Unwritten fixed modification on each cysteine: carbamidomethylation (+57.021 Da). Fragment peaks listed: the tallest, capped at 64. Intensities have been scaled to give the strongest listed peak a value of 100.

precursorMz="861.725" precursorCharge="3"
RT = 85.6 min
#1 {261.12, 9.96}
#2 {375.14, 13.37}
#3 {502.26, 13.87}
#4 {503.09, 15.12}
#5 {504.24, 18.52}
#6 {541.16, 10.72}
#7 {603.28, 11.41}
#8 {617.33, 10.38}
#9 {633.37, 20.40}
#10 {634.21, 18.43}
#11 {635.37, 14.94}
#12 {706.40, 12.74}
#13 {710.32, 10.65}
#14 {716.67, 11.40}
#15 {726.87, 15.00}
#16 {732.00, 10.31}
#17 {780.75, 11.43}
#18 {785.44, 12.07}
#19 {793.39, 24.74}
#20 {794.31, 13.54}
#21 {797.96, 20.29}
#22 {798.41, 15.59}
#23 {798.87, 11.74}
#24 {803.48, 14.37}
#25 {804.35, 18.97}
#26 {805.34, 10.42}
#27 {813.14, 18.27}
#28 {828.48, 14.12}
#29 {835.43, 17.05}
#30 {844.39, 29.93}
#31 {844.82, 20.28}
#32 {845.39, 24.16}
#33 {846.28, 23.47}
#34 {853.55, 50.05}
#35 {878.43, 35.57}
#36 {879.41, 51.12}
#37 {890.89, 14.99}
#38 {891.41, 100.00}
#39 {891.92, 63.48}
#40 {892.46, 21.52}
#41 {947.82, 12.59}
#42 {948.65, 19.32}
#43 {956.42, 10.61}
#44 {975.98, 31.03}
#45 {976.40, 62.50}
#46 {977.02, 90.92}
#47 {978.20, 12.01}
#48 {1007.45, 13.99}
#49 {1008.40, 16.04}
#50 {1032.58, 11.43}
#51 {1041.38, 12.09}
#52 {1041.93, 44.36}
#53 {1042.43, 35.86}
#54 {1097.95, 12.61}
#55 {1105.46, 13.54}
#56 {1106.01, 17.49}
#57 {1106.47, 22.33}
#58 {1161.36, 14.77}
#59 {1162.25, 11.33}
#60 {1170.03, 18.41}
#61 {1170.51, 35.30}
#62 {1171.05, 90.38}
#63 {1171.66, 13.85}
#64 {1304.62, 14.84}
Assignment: LMEQMGLGEGSGLTKEESEAMEAR (0.90)
Mods: none | Elemental formula: C104H175N29O41S3 | Explained intensity: 24% | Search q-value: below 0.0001 | Protein: Signal recognition particle SRP54 subunit M-domain domain-containing protein (AB1Y20_005042, A0AB34J5D7) | Protein positions: 47-70 | Species: Prymnesium parvum | Measured neutral mass: 2582.153 Da | Residues whose order the peaks leave open: L1-M2, E3-Q4, G8-E9, G10-E17, E19-M21, E22-R24
Fragment matches:
375.14 → y3
502.26 → b4
633.37 → b5
706.40 → y6
785.44 → b7-H2O
793.39 → y7
794.31 → y7 iso1
797.96 → y15^2
803.48 → b7
853.55 → y16-H2O^2
890.89 → y17^2
947.82 → y18^2
976.40 → y19^2
1041.93 → y20^2
1170.51 → y22^2

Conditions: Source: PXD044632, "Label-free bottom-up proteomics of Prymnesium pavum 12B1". The sample was taken from Prymnesium parvum. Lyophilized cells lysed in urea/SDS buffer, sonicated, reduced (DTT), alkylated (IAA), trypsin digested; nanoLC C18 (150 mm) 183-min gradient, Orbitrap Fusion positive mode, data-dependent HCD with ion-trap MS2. Sample details: strain: 12B1; material: lyophilized cell pellet; extract: tryptic peptides (urea/SDS lysate). The proteins had been digested by trypsin. Instrument = Orbitrap Fusion; fragmentation = CID. Fragments were measured at unit resolution, so match them within 0.5 m/z.